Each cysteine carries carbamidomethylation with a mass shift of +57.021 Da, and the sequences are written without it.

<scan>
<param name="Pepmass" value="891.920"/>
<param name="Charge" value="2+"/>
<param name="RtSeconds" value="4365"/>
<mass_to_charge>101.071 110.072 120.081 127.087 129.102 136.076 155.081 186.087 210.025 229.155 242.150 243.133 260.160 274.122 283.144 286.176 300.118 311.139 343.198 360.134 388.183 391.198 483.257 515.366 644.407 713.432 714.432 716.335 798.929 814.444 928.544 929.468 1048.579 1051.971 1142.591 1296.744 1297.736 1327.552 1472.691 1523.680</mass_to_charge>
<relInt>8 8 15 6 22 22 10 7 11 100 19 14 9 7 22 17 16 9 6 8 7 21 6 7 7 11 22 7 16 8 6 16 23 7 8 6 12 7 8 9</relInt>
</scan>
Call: FYSDQNVDSRDPVQL (highly likely)
Elemental formula: C77H115N21O28 | Intensity explained: 31% | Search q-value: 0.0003
Ions assigned: 260.160 [y2]; 814.444 [y7]; 929.468 [y8]; 1142.591 [y10]; 1472.691 [y13]; 311.139 [b2]; 1327.552 [b11]; 1523.680 [b13]; 242.150 [y2-H2O]; 243.133 [y2-NH3]; 283.144 [a2]; 101.071 [imm Q]; 120.081 [imm F]; 136.076 [imm Y]

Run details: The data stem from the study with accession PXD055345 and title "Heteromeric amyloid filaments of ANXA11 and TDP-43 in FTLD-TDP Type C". The specimen is from Homo sapiens. Conditions of this sample: material: prefrontal cortex, sarkosyl-insoluble filament extract; clinical group: FTLD-TDP type C; extract: sarkosyl-insoluble, chymotrypsin digest; fraction: 3. The peptides result from digestion with chymotrypsin. Which instrument and fragmentation? Q Exactive Plus and HCD.